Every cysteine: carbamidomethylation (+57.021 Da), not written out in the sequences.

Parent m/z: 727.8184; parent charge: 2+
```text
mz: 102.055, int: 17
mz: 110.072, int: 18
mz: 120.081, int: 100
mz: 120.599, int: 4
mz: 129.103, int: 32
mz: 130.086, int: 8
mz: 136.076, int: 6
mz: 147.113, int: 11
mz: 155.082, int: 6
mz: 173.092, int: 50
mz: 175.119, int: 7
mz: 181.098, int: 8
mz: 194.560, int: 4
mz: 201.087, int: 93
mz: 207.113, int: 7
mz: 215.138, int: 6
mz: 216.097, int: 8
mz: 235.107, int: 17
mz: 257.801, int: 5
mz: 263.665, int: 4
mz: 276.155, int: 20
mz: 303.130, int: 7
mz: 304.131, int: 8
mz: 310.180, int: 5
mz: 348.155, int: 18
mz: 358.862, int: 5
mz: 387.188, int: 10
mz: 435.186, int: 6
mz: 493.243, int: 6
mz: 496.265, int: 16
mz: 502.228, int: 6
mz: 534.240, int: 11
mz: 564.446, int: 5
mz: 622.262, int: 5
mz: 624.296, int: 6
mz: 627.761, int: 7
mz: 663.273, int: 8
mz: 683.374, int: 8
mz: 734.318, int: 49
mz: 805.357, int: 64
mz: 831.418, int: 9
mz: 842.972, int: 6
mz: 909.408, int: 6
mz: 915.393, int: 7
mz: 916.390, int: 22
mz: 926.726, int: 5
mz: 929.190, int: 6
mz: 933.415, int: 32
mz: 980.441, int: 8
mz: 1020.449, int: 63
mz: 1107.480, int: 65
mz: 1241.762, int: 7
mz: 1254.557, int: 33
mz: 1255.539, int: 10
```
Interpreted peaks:
147.113 y1
276.155 y2
534.240 y4
734.318 y6
805.357 y7
933.415 y8
1020.449 y9
1107.480 y10
1254.557 y11
201.087 b2
348.155 b3
435.186 b4
129.103 y1-H2O
130.086 y1-NH3
387.188 y3-H2O
916.390 y8-NH3
173.092 a2
207.113 internal-FS-CO
216.097 internal-SQ
235.107 internal-FS
303.130 internal-SSQ
102.055 imm. E
120.081 imm. F
Best match: AEFSSQAAEEEEK
How sure: secure
Runners-up: n/a
Molecular formula: C60H91N15O27
Error: +0.9 ppm
Share of listed intensity explained: 77%
Backbone bonds with an ion: 9 of 12
From protein: Myosin-14 (MYH14, Q7Z406)
Position in protein: 1026-1038
Neutral mass: 1453.622 Da
Residues whose order the peaks leave open: A1-E2, A8-E9

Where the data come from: Origin (species): Homo sapiens. Conditions of this sample: run type: fraction series; strain: Hep3B; material: cells; health: hepatocellular carcinoma; method: Q Exactive, data-dependent LC-MS/MS; fraction: fraction 3. Tandem mass spectra were obtained by HCD.